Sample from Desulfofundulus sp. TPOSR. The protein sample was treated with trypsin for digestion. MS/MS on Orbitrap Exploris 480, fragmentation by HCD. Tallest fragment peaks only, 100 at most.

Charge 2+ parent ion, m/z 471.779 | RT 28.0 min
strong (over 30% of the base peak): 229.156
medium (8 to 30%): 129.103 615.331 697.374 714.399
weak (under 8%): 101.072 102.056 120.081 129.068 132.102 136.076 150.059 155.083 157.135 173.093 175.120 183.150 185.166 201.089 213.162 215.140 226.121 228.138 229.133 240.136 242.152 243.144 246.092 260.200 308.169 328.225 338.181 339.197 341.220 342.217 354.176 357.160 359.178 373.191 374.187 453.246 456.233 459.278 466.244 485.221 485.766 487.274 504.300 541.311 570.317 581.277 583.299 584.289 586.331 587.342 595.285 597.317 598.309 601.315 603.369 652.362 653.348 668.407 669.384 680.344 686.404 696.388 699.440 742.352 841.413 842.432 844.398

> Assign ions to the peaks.
229.156 → y2
714.399 → b6
615.331 → b5
697.374 → b6-NH3
487.274 → b4
686.404 → a6
598.309 → b5-NH3
374.187 → b3
101.072 → immonium Q
696.388 → b6-H2O
246.092 → internal-NM
597.317 → b5-H2O
359.178 → internal-NMI
132.102 → y1
242.152 → internal-IQ
459.278 → a4
328.225 → y3
228.138 → internal-QV
308.169 → b5^2+
357.160 → b3-NH3
341.220 → internal-IQV
373.191 → internal-MIQ
226.121 → b2-NH3
243.144 → b2

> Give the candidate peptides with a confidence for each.
  KNMIQVPL | high